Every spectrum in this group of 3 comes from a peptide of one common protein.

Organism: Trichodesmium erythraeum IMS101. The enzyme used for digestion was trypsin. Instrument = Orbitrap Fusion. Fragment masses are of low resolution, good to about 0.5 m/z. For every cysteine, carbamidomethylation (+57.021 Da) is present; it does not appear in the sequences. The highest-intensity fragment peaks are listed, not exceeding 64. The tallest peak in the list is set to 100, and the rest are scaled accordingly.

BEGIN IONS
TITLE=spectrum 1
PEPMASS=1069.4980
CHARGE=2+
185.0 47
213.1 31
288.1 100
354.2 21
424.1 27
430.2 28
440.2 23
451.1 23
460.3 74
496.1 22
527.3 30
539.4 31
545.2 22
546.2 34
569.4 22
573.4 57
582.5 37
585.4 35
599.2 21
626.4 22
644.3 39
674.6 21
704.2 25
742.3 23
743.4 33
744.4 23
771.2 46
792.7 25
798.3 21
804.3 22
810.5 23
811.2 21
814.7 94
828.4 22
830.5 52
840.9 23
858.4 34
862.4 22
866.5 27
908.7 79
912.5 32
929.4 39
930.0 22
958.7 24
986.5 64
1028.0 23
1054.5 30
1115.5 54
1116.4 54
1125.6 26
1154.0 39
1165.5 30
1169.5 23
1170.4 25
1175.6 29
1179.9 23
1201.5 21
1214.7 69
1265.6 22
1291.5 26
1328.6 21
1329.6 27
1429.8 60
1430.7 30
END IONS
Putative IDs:
  VDEM(ox)M(ox)ATNVEGVWAIGDIR | very strong
Explained peaks: 288.1 [y2] | 460.3 [y4] | 1214.7 [y11] | 986.5 [y9] | 1429.8 [y13] | 573.4 [y5] | 1115.5 [y10] | 830.5 [y7] | 929.4 [y8] | 644.3 [y6] | 912.5 [y8-NH3] | 1430.7 [y13 isotope] | 1291.5 [b12-NH3] | 626.4 [y6-H2O] | 1328.6 [y12]

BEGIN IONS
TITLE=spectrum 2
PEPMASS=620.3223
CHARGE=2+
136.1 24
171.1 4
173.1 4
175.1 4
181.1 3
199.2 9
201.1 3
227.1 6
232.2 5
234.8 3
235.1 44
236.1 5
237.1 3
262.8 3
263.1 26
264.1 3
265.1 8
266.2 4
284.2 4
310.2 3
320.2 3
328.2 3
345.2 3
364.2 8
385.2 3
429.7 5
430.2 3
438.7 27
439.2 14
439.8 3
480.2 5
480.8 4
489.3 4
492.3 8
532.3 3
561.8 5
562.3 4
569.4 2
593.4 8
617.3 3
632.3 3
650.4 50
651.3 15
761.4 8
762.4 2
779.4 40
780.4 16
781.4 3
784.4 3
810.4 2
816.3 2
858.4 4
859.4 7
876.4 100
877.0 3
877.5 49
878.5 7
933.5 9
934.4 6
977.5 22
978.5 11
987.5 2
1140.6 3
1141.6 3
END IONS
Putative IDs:
  VYTPEGTFLGR | very strong
Explained peaks: 876.4 [y8] | 650.4 [y6] | 235.1 [a2] | 779.4 [y7] | 438.7 [y8 2+] | 263.1 [b2] | 136.1 [Imm-Y] | 977.5 [y9] | 780.4 [y7 isotope] | 651.3 [y6 isotope] | 978.5 [y9 isotope] | 761.4 [y7-H2O] | 492.3 [y4] | 593.4 [y5] | 364.2 [b3] | 859.4 [y8-NH3] | 232.2 [y2] | 489.3 [y9 2+] | 858.4 [y8-H2O] | 175.1 [y1] | 632.3 [y6-H2O] | 345.2 [y3] | 1140.6 [y10] | 328.2 [y3-NH3] | 1141.6 [y10 isotope]

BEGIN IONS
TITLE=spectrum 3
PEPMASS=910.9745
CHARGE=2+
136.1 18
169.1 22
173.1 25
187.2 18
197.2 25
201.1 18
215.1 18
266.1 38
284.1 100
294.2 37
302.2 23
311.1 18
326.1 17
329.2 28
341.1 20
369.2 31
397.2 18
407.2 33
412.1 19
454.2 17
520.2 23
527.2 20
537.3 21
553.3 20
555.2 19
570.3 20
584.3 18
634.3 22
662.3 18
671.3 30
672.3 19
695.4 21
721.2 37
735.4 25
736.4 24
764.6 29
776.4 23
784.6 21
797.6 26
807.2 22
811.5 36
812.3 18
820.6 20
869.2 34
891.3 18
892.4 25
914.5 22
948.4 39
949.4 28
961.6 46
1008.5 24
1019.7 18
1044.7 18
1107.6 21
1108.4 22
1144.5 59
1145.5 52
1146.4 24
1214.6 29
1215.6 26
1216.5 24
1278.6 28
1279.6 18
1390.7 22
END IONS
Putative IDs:
  LTSIQGNESGVTNILM(ox)K | very strong
Explained peaks: 284.1 [b3-H2O] | 294.2 [y2] | 407.2 [y3] | 1278.6 [y12] | 735.4 [y6] | 197.2 [b2-H2O] | 520.2 [y4] | 302.2 [b3] | 634.3 [y5] | 1107.6 [y10] | 215.1 [b2] | 187.2 [a2] | 397.2 [b4-H2O] | 891.3 [y8] | 1279.6 [y12 isotope]

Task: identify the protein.
Thioredoxin-disulfide reductase (Tery_1699, Q114W0).

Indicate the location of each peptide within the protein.
VYTPEGTFLGR (96-106), LTSIQGNESGVTNILMK (203-219), VDEMMATNVEGVWAIGDIR (262-280).

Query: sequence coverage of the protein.
Out of 318 residues, 47; that is 15%.